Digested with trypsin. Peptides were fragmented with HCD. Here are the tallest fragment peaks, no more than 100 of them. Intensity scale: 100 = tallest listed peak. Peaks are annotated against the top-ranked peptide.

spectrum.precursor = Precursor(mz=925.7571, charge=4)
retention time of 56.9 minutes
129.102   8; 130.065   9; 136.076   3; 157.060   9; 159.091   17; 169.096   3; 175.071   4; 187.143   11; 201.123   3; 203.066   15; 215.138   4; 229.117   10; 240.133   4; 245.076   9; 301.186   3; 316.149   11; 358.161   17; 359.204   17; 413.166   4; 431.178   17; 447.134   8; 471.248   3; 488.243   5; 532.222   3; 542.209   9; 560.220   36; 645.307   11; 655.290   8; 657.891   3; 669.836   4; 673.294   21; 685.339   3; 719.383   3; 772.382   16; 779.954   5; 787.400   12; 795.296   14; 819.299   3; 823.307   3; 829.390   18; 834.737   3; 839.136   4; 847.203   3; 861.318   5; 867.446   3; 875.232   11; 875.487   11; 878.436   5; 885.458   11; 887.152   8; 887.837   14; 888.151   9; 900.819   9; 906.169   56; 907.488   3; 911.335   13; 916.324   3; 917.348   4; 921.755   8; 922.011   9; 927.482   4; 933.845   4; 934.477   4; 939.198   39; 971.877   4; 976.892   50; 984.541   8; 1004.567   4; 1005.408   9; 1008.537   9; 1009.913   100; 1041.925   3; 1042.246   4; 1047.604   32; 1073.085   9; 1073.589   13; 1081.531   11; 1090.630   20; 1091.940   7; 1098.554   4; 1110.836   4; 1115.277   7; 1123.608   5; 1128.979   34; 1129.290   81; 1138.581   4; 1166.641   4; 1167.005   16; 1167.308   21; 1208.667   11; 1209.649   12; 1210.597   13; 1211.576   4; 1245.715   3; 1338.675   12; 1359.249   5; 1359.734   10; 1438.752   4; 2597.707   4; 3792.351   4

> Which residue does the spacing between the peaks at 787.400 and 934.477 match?
A residue mass of 147.068, that of phenylalanine (F), matches the observed gap of 147.077.

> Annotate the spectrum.
175.071,a2
201.123,DI-CO internal
203.066,b2
229.117,DI internal
245.076,DE internal
316.149,b3
358.161,IDE internal
359.204,y3
413.166,b4-H2O
431.178,b4
471.248,IDEI internal
488.243,y4
532.222,a5
542.209,b5-H2O
560.220,b5
645.307,a6
655.290,b6-H2O
669.836,y11 2+
673.294,b6
719.383,y12 2+
772.382,b7
787.400,y7
839.136,y21 3+
867.446,b8-H2O
885.458,b8
887.152,y23 3+
906.169,y24 3+
934.477,y8
939.198,y25 3+
971.877,b26 3+
976.892,y26 3+
984.541,b9
1009.913,y27 3+
1047.604,y28 3+
1073.085,y18 2+
1073.589,y18 2+ isotope
1081.531,y9
1090.630,y29 3+
1098.554,b11
1123.608,b21-NH3 2+
1128.979,y30 3+
1166.641,y31 3+
1210.597,y10
1245.715,b23 2+
1338.675,y11

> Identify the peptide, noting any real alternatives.
SDIDEIVLVGGSTRIPKIQQLVKEFFNGKEPSR, 0.99

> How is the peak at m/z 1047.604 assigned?
m/z 1047.604 = y28 3+; the last 28 residues (IVLVGGSTRIPKIQQLVKEFFNGKEPSR), charge 3+.

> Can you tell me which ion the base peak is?
At m/z 1009.913 the ion is y27 3+, which denotes the last 27 residues (VLVGGSTRIPKIQQLVKEFFNGKEPSR), charge 3+.

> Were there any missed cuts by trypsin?
Yes, 4: after R14, K17, K23 and K29.